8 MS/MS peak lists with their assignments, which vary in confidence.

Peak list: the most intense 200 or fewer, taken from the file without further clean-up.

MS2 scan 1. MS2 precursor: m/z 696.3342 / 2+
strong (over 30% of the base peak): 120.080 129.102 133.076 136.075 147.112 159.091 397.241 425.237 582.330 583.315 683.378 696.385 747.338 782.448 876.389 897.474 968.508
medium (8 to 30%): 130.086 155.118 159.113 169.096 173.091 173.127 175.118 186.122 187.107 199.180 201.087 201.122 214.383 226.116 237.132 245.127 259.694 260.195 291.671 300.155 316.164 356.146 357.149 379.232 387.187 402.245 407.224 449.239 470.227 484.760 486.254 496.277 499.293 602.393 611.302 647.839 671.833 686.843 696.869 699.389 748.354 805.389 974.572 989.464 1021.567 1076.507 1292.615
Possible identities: not identified

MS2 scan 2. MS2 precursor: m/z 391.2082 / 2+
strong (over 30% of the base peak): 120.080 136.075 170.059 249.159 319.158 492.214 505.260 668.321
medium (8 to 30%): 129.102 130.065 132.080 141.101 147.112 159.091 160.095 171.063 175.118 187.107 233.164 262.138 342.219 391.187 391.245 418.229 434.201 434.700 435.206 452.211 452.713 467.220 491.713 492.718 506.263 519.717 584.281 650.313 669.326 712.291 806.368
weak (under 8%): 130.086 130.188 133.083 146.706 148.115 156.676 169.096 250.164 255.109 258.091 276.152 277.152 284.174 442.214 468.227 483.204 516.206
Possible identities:
1) IYSVGDK [98%]
Interpreted peaks: 129.102 -> y1-H2O, 130.086 -> y1-NH3, 136.075 -> Imm-Y, 147.112 -> y1, 148.115 -> y1 13C, 169.096 -> int SV-H2O, 187.107 -> int SV, 249.159 -> a2, 250.164 -> a2 13C, 262.138 -> y2, 277.152 -> b2, 319.158 -> y3, 418.229 -> y4, 505.260 -> y5, 506.263 -> y5 13C, 650.313 -> y6-H2O, 668.321 -> y6, 669.326 -> y6 13C

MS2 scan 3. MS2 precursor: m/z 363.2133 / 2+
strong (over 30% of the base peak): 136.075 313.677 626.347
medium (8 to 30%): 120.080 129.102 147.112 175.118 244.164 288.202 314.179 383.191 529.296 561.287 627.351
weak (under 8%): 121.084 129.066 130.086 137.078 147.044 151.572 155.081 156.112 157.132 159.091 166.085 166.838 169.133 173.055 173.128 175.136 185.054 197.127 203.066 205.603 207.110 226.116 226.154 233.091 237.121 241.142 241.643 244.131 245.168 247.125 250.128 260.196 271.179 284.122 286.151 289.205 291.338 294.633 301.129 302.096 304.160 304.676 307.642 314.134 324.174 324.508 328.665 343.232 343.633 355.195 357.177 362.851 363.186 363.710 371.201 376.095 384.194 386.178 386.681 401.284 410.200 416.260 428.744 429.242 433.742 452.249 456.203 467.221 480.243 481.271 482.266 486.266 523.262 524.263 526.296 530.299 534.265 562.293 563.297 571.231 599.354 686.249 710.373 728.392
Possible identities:
1) VPGEVPK [55%]
2) something else [45%]
Interpreted peaks: 129.102 -> y1-H2O, 130.086 -> y1-NH3, 147.112 -> y1, 155.081 -> int PG, 169.133 -> a2, 197.127 -> b2, 226.154 -> a3, 244.164 -> y2, 245.168 -> y2 13C, 284.122 -> int PGE, 304.676 -> y6-H2O 2+, 313.677 -> y6 2+, 314.179 -> y6 2+ 13C, 343.232 -> y3, 355.195 -> a4, 383.191 -> b4, 384.194 -> b4 13C, 480.243 -> int PGEVP, 529.296 -> y5, 530.299 -> y5 13C, 626.347 -> y6, 627.351 -> y6 13C

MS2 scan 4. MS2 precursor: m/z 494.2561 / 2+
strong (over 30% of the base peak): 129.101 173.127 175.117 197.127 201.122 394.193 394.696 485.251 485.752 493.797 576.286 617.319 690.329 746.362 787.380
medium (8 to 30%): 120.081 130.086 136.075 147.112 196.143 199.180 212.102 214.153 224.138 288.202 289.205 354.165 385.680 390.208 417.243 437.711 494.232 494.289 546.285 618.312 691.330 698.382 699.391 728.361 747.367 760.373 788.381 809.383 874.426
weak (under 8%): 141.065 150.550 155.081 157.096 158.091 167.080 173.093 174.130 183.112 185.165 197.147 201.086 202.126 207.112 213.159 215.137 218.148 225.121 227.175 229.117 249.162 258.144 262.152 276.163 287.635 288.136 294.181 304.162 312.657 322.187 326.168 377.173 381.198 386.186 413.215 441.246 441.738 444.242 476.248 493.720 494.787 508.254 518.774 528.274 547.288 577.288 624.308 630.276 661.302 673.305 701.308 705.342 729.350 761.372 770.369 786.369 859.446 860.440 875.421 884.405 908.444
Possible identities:
1) ISPNWNTR [98%]
Interpreted peaks: 158.091 -> y1-NH3, 173.127 -> a2, 174.130 -> a2 13C, 175.117 -> y1, 183.112 -> b2-H2O, 201.122 -> b2, 202.126 -> b2 13C, 212.102 -> int PN, 276.163 -> y2, 385.680 -> y6-NH3 2+, 386.186 -> y6-NH3 2+ 13C, 390.208 -> y3, 394.193 -> y6 2+, 394.696 -> y6 2+ 13C, 437.711 -> y7 2+, 485.251 -> precursor-H2O 2+, 485.752 -> precursor-H2O 2+ 13C, 576.286 -> y4, 577.288 -> y4 13C, 673.305 -> y5-NH3, 690.329 -> y5, 691.330 -> y5 13C, 787.380 -> y6, 788.381 -> y6 13C

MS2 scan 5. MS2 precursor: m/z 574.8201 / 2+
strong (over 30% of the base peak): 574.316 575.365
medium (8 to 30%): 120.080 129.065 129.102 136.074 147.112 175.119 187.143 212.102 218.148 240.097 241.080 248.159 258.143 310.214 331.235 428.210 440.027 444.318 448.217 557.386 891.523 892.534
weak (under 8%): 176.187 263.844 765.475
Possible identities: not identified

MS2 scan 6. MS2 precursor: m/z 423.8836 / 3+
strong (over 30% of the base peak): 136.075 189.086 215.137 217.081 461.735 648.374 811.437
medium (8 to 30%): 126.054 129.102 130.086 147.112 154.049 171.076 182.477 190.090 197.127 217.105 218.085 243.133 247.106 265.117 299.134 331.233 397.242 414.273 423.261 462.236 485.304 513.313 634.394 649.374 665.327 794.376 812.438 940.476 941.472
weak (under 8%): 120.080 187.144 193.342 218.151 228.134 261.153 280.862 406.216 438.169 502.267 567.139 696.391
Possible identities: no peptide assigned

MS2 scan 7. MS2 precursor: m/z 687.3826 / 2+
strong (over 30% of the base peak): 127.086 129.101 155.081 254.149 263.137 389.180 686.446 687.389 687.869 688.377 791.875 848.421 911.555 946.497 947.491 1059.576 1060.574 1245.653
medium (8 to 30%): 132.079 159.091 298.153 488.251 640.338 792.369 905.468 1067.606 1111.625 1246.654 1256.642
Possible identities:
1) KWLETRPVTPF [70%]
2) KWIETRPVTPF [20%]
Interpreted peaks, assuming the first: 159.091 -> Imm-W, 263.137 -> y2, 298.153 -> b2-NH3, 640.338 -> b5-H2O, 946.497 -> y8, 1059.576 -> y9, 1060.574 -> y9 13C, 1111.625 -> b9, 1245.653 -> y10, 1246.654 -> y10 13C

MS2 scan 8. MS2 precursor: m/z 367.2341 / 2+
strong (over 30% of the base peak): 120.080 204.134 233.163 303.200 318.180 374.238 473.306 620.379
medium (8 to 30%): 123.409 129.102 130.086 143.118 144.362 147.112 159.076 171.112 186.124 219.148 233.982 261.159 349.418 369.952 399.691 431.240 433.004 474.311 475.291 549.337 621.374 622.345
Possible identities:
1) IFVAVGK [95%]
Interpreted peaks: 120.080 -> Imm-F, 129.102 -> y1-H2O, 130.086 -> y1-NH3, 143.118 -> int VA-CO, 147.112 -> y1, 171.112 -> int VA, 186.124 -> y2-H2O, 204.134 -> y2, 233.163 -> a2, 261.159 -> b2, 303.200 -> y3, 318.180 -> int FVA, 374.238 -> y4, 473.306 -> y5, 474.311 -> y5 13C, 620.379 -> y6

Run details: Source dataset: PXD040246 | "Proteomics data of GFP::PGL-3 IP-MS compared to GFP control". The origin of the sample is Caenorhabditis elegans. Experimental condition: material: embryos; treatment: heat stress (26 °C); extract: GFP-Trap immunoprecipitation. Proteins were subjected to digestion with trypsin. These are HCD spectra acquired on Orbitrap Exploris 480.